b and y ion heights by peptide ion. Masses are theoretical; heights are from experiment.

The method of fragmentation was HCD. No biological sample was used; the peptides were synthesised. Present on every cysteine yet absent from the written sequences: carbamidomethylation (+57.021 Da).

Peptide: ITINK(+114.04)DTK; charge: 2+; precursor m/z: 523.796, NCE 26
	Masse 147.113 Int. 70 y1
	Masse 215.139 Int. 520 b2
	Masse 248.160 Int. 250 y2
	Masse 363.187 Int. 50 y3
	Masse 416.730 Int. 220 y6^2
	Masse 442.266 Int. 20 b4
	Masse 467.254 Int. 270 y7^2
	Masse 605.325 Int. 130 y4
	Masse 719.368 Int. 600 y5
	Masse 799.431 Int. 130 b6
	Masse 832.452 Int. 1000 y6
	Masse 900.479 Int. 30 b7
	Masse 933.500 Int. 640 y7

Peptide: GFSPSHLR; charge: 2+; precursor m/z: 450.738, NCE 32
	Masse 175.119 Int. 140 y1
	Masse 205.097 Int. 410 b2
	Masse 256.651 Int. 80 y4^2
	Masse 288.203 Int. 90 y2
	Masse 292.129 Int. 90 b3
	Masse 305.177 Int. 640 y5^2
	Masse 348.693 Int. 370 y6^2
	Masse 422.227 Int. 10 y7^2
	Masse 425.262 Int. 170 y3
	Masse 512.294 Int. 340 y4
	Masse 609.347 Int. 1000 y5
	Masse 696.379 Int. 590 y6

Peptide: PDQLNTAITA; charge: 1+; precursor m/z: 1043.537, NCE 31
	Masse 213.087 Int. 145 b2
	Masse 341.146 Int. 1000 b3
	Masse 454.230 Int. 403 b4
	Masse 568.273 Int. 355 b5
	Masse 669.320 Int. 194 b6
	Masse 740.357 Int. 387 b7
	Masse 853.441 Int. 145 b8

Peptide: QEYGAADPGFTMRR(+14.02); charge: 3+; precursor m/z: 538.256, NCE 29
	Masse 189.135 Int. 30 y1
	Masse 258.108 Int. 30 b2
	Masse 439.737 Int. 1000 y7^2
	Masse 478.193 Int. 10 b4
	Masse 497.250 Int. 20 y8^2
	Masse 532.769 Int. 110 y9^2
	Masse 568.287 Int. 80 y10^2
	Masse 596.798 Int. 240 y11^2
	Masse 678.330 Int. 170 y12^2
	Masse 742.851 Int. 30 y13^2

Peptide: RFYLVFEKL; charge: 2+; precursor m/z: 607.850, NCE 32
	Masse 132.102 Int. 80 y1
	Masse 260.197 Int. 370 y2
	Masse 389.239 Int. 70 y3
	Masse 467.240 Int. 50 b3
	Masse 536.308 Int. 60 y4
	Masse 542.303 Int. 30 b8^2
	Masse 679.393 Int. 610 b5
	Masse 826.461 Int. 570 b6
	Masse 911.524 Int. 40 y7
	Masse 955.504 Int. 1000 b7
	Masse 1083.599 Int. 40 b8

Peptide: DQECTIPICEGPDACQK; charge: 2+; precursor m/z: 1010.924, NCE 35
	Masse 147.113 Int. 60 y1
	Masse 244.093 Int. 770 b2
	Masse 275.171 Int. 50 y2
	Masse 373.135 Int. 890 b3
	Masse 435.202 Int. 200 y3
	Masse 506.239 Int. 340 y4
	Masse 533.166 Int. 80 b4
	Masse 621.266 Int. 40 y5
	Masse 634.214 Int. 80 b5
	Masse 637.779 Int. 50 y11^2
	Masse 718.319 Int. 270 y6
	Masse 747.298 Int. 30 b6
	Masse 775.340 Int. 550 y7
	Masse 904.383 Int. 120 y8
	Masse 1064.414 Int. 260 y9
	Masse 1177.498 Int. 50 y10
	Masse 1274.550 Int. 1000 y11
	Masse 1387.634 Int. 50 y12
	Masse 1488.682 Int. 10 y13

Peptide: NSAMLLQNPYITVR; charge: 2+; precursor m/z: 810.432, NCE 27
	Masse 175.119 Int. 120 y1
	Masse 202.082 Int. 250 b2
	Masse 273.119 Int. 590 b3
	Masse 274.187 Int. 60 y2
	Masse 375.235 Int. 320 y3
	Masse 404.160 Int. 350 b4
	Masse 488.319 Int. 80 y4
	Masse 495.772 Int. 20 y8^2
	Masse 517.244 Int. 270 b5
	Masse 552.314 Int. 20 y9^2
	Masse 630.328 Int. 150 b6
	Masse 651.382 Int. 30 y5
	Masse 674.376 Int. 20 y11^2
	Masse 709.895 Int. 20 y12^2
	Masse 748.435 Int. 650 y6
	Masse 758.387 Int. 60 b7
	Masse 862.478 Int. 690 y7
	Masse 872.429 Int. 70 b8
	Masse 990.537 Int. 1000 y8
	Masse 1103.621 Int. 830 y9
	Masse 1132.546 Int. 20 b10
	Masse 1216.705 Int. 510 y10
	Masse 1245.630 Int. 20 b11
	Masse 1347.745 Int. 250 y11
	Masse 1418.782 Int. 50 y12

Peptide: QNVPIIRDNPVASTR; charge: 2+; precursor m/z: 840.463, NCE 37
	Masse 175.119 Int. 650 y1
	Masse 243.109 Int. 1000 b2
	Masse 276.167 Int. 70 y2
	Masse 342.177 Int. 330 b3
	Masse 363.199 Int. 60 y3
	Masse 434.236 Int. 110 y4
	Masse 630.357 Int. 300 y6
	Masse 669.878 Int. 390 y12^2
	Masse 719.412 Int. 150 y13^2
	Masse 744.400 Int. 940 y7
	Masse 821.499 Int. 50 b7
	Masse 859.427 Int. 220 y8
	Masse 936.526 Int. 470 b8
	Masse 1050.569 Int. 200 b9
	Masse 1317.727 Int. 70 b12

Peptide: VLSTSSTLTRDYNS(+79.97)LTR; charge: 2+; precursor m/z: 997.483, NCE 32
	Masse 175.119 Int. 570 y1
	Masse 213.160 Int. 190 b2
	Masse 276.167 Int. 210 y2
	Masse 659.811 Int. 130 y10^2
	Masse 710.335 Int. 190 y11^2
	Masse 753.851 Int. 220 y12^2
	Masse 797.367 Int. 190 y13^2
	Masse 833.355 Int. 700 y6
	Masse 847.891 Int. 260 y14^2
	Masse 891.407 Int. 1000 y15^2
	Masse 947.949 Int. 500 y16^2
	Masse 1046.584 Int. 110 b10
	Masse 1161.611 Int. 650 b11
	Masse 1205.531 Int. 100 y9
	Masse 1438.717 Int. 80 b13

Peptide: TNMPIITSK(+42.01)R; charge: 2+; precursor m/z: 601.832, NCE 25
	Masse 175.119 Int. 10 y1
	Masse 216.098 Int. 650 b2
	Masse 345.224 Int. 10 y2
	Masse 347.138 Int. 210 b3
	Masse 428.766 Int. 400 y7^2
	Masse 432.257 Int. 60 y3
	Masse 444.191 Int. 20 b4
	Masse 494.286 Int. 310 y8^2
	Masse 533.304 Int. 190 y4
	Masse 557.275 Int. 30 b5
	Masse 646.388 Int. 160 y5
	Masse 670.359 Int. 40 b6
	Masse 759.472 Int. 80 y6
	Masse 771.407 Int. 10 b7
	Masse 856.525 Int. 1000 y7
	Masse 987.566 Int. 120 y8

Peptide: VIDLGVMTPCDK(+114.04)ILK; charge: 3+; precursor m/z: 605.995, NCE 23
	Masse 147.113 Int. 40 y1
	Masse 213.160 Int. 280 b2
	Masse 260.197 Int. 30 y2
	Masse 328.187 Int. 150 b3
	Masse 441.271 Int. 20 b4
	Masse 494.268 Int. 190 y7^2
	Masse 498.292 Int. 30 b5
	Masse 544.792 Int. 70 y8^2
	Masse 597.361 Int. 40 b6
	Masse 610.312 Int. 70 y9^2
	Masse 615.419 Int. 20 y4
	Masse 659.846 Int. 40 y10^2
	Masse 688.357 Int. 230 y11^2
	Masse 728.401 Int. 40 b7
	Masse 744.899 Int. 120 y12^2
	Masse 778.894 Int. 10 b13^2
	Masse 802.413 Int. 1000 y13^2
	Masse 829.449 Int. 10 b8
	Masse 858.955 Int. 130 y14^2
	Masse 890.476 Int. 20 y6
	Masse 987.529 Int. 290 y7
	Masse 1088.577 Int. 90 y8
	Masse 1219.617 Int. 90 y9

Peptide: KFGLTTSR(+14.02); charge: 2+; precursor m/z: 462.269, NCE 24
	Masse 189.135 Int. 70 y1
	Masse 276.171 Int. 130 b2
	Masse 377.214 Int. 40 y3
	Masse 398.222 Int. 20 y7^2
	Masse 446.276 Int. 50 b4
	Masse 478.262 Int. 210 y4
	Masse 591.346 Int. 50 y5
	Masse 648.372 Int. 810 b6
	Masse 795.436 Int. 1000 y7